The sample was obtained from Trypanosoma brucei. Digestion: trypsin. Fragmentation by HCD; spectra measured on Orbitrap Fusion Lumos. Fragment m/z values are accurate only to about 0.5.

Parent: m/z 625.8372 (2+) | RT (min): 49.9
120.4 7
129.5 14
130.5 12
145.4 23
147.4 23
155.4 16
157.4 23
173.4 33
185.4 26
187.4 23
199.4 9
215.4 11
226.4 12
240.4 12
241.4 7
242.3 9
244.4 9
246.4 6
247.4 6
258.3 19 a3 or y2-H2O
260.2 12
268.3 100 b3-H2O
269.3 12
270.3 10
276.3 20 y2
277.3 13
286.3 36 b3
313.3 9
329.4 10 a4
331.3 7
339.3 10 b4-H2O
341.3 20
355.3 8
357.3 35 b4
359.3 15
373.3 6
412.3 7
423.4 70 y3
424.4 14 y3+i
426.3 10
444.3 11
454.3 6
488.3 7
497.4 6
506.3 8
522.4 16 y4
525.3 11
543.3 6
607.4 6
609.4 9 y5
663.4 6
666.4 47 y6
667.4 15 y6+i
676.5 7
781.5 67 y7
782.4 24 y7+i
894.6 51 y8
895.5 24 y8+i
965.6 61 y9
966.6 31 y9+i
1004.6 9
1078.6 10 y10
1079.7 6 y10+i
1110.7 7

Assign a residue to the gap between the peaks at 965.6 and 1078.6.
The spacing of 113.0 matches leucine or isoleucine (L/I), whose residue mass is 113.1.

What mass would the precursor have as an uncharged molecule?
Taking the proton mass 1.00728 off the m/z and then multiplying by 2 gives 1249.660 Da.

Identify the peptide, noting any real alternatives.
#1 ATIAIDGSVFEK 99%

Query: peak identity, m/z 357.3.
Identity of m/z 357.3: b4 - the first 4 residues (ATIA), charge 1+.

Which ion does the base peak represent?
The peak at m/z 268.3 is assigned to b3-H2O, which represents the first 3 residues (ATI), charge 1+ after loss of water.

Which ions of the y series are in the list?
y2, y3, y4, y5, y6, y7, y8, y9 and y10.

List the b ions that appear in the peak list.
b3 and b4.